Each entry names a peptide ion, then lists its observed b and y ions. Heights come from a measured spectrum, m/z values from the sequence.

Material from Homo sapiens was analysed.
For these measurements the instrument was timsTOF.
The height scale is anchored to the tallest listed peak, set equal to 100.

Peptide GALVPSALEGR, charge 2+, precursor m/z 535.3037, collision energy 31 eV
242.15 100 b3
341.22 46 b4
474.27 78 y4
545.30 74 y5
596.34 97 b7
632.34 87 y6
729.39 92 y7
828.46 8 y8

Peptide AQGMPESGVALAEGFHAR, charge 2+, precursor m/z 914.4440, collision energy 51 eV
257.12 100 b3
587.30 69 y5
701.29 53 b7
716.35 43 y6
787.38 55 y7
900.47 30 y8
971.51 8 y9
1070.57 44 y10
1127.60 47 y11
1214.63 34 y12
1343.67 32 y13
1440.72 7 y14

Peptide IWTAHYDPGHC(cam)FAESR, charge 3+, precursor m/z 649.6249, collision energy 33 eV
300.17 23 b2
401.22 17 b3
453.70 21 y7^2+
462.23 17 y4
482.21 17 y8^2+
530.74 100 y9^2+
588.25 27 y10^2+
589.77 20 b10^2+
609.30 22 y5
609.31 27 b5
738.31 21 y12^2+
743.32 7 b12^2+
769.33 15 y6
772.38 12 b6
773.83 37 y13^2+
824.35 15 y14^2+
887.40 36 b7
963.41 11 y8
1060.46 21 y9

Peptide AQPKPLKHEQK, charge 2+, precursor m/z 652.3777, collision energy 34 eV
200.10 64 b2
404.21 70 y3
541.27 78 y4
669.37 58 y5
763.48 45 b7
879.50 100 y7
1104.65 43 y9

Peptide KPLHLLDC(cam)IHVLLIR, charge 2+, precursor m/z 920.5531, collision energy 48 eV
401.29 83 y3
476.30 100 b4
514.37 92 y4
589.38 63 b5
613.44 9 y5
702.47 39 b6
750.50 75 y6
817.49 10 b7
863.58 53 y7
1023.61 44 y8
1138.64 21 y9
1227.67 22 b10
1251.72 34 y10
1364.81 52 y11
1501.87 47 y12

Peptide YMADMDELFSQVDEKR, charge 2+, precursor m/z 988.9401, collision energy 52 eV
303.21 99 y2
432.26 46 y3
547.28 100 y4
612.22 25 b5
646.35 9 y5
727.24 49 b6
774.41 20 y6
861.44 79 y7
1008.51 62 y8
1121.59 44 y9
1250.64 79 y10
1611.73 46 y13

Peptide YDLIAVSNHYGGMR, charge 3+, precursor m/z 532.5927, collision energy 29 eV
279.10 46 b2
392.18 37 b3
420.20 41 y4
461.20 84 y8^2+
510.74 42 y9^2+
546.26 52 y10^2+
583.27 63 y5
602.80 100 y11^2+
659.34 35 y12^2+
716.85 61 y13^2+
720.32 56 y6
921.40 31 y8
1020.47 39 y9
1091.51 33 y10

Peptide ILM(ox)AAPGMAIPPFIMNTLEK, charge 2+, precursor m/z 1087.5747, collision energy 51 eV
445.25 87 b4
516.29 85 b5
801.40 79 b8
872.44 49 b9
985.52 69 b10
995.52 81 y8
1189.63 100 y10